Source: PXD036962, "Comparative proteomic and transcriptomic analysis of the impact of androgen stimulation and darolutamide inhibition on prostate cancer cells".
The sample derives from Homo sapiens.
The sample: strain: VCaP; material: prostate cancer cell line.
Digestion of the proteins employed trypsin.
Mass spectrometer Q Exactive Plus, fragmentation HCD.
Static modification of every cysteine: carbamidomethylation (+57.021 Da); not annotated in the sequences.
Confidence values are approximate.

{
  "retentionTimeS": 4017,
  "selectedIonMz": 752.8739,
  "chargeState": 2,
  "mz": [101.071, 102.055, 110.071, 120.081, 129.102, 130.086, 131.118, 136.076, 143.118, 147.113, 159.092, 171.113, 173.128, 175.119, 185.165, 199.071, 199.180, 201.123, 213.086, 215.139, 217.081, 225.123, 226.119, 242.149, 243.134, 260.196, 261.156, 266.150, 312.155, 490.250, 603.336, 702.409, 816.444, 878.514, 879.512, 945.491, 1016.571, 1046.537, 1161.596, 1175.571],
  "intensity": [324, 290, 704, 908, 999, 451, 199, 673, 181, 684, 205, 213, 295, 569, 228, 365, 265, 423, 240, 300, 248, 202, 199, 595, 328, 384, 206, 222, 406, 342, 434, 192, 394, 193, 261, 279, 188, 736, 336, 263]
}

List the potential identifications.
{"ESLETENVLDDIK": 0.99}

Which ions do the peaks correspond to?
102.055 (a1) | 129.102 (y1-H2O) | 130.086 (y1-NH3) | 147.113 (y1) | 199.071 (b2-H2O) | 217.081 (b2) | 260.196 (y2) | 312.155 (b3-H2O) | 490.250 (y4) | 603.336 (y5) | 702.409 (y6) | 816.444 (y7) | 945.491 (y8) | 1046.537 (y9) | 1175.571 (y10)

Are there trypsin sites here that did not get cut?
Missed sites: 0.

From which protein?
DNA endonuclease RBBP8 (RBBP8, Q99708), residues 592 to 604.